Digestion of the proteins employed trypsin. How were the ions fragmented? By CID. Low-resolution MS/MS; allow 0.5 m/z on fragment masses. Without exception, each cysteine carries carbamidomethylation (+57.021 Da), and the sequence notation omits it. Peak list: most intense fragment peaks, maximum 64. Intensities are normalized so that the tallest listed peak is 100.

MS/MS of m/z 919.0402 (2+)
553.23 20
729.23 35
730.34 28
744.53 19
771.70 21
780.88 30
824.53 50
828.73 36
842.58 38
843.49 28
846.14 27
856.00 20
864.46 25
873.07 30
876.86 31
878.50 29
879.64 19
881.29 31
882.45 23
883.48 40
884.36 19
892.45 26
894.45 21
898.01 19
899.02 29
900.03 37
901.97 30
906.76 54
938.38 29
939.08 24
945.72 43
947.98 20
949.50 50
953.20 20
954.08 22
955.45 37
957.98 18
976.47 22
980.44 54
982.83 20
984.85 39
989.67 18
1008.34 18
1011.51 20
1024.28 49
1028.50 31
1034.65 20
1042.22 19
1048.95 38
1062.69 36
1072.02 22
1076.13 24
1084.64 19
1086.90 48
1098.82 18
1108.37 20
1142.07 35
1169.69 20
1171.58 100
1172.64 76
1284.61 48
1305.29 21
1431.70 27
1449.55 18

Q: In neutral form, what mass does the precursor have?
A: 1836.066 Da, obtained as 2 × (m/z − 1.00728).

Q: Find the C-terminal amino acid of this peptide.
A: That is lysine (K).

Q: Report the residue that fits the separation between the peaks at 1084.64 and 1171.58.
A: Observed difference: 86.94. Matching residue: serine (S). Residue mass: 87.03.

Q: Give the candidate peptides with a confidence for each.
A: YLEFISEIIIEVLKK (near certain)

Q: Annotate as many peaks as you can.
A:
553.23: b4+
729.23: y6+
780.88: y13++
842.58: y7+
955.45: y8+
1084.64: y9+
1108.37: b9+
1171.58: y10+
1172.64: y10+ 13C
1284.61: y11+
1431.70: y12+
1449.55: b12+

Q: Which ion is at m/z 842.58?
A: Ion: y7+. m/z: 842.58. Corresponds to the last 7 residues (IIEVLKK), charge 1+.

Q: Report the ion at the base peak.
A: m/z 1171.58 is identified as y10+, representing the last 10 residues (SEIIIEVLKK), charge 1+.

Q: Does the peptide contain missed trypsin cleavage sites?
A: The missed-cleavage count is 1, with no cut after K14.